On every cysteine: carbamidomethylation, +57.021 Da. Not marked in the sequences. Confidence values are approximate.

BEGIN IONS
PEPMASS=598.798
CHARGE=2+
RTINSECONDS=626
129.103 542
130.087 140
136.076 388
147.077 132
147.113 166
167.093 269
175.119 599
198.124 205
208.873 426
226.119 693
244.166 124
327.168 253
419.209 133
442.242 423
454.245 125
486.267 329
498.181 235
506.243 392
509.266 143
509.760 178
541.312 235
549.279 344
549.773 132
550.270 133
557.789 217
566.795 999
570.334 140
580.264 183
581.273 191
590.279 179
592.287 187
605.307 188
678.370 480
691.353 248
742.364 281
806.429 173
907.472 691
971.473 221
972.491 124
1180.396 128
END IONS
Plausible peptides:
1. PQTQHVSPM(ox)R | high
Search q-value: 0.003; Organism: Mus musculus; Order not fixed by the main ion series: P8-M9
Annotated peaks: 175.119 y1, 419.209 y3, 506.243 y4, 605.307 y5, 742.364 y6, 971.473 y8, 550.270 y9²⁺, 226.119 b2, 327.168 b3, 592.287 b5, 691.353 b6, 442.242 y4-CH4SO, 541.312 y5-CH4SO, 678.370 y6-CH4SO, 806.429 y7-CH4SO, 907.472 y8-CH4SO, 198.124 a2, 566.795 precursor-CH4SO²⁺, 590.279 precursor-NH3²⁺

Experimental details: Organism(s): Mus musculus. The sample: extract: gel band, in-gel tryptic digest. Peptides were generated by digestion with trypsin. Which instrument and fragmentation? Q Exactive and HCD.